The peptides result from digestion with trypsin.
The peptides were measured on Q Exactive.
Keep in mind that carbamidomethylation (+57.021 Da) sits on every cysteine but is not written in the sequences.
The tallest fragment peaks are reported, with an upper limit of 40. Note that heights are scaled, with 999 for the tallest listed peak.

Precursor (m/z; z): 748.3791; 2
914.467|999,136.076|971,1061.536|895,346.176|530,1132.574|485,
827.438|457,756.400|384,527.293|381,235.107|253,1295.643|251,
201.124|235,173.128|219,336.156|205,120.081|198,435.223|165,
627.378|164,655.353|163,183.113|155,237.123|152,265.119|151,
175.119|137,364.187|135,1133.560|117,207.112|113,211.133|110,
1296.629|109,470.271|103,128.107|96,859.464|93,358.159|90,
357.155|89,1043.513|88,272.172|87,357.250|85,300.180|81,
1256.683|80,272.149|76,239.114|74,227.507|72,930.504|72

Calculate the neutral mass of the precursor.
(m/z − 1.00728) × 2 = 1494.744 Da.

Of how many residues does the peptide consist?
14 residues.

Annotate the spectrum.
mz,ion
175.119,y1 +R
272.172,y2 +P
470.271,y4 +PT
527.293,y5 +G
655.353,y6 +Q
756.400,y7 +T
827.438,y8 +A
914.467,y9 +S
1061.536,y10 +F
1132.574,y11 +A
1295.643,y12 +Y
201.124,b2 +VT
364.187,b3 +Y
435.223,b4 +A
183.113,b2-H2O
346.176,b3-H2O
173.128,a2
207.112,int. YA-CO
235.107,int. YA
237.123,int. TY-CO
265.119,int. TY
336.156,int. TYA
120.081,F immonium
136.076,Y immonium

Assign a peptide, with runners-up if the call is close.
VTYAFSATQGPTPR
Confidence: firm, 99%

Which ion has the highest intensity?
Peak at m/z 914.467, assigned y9: the last 9 residues (SATQGPTPR), charge 1+.

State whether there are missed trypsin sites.
No site was missed.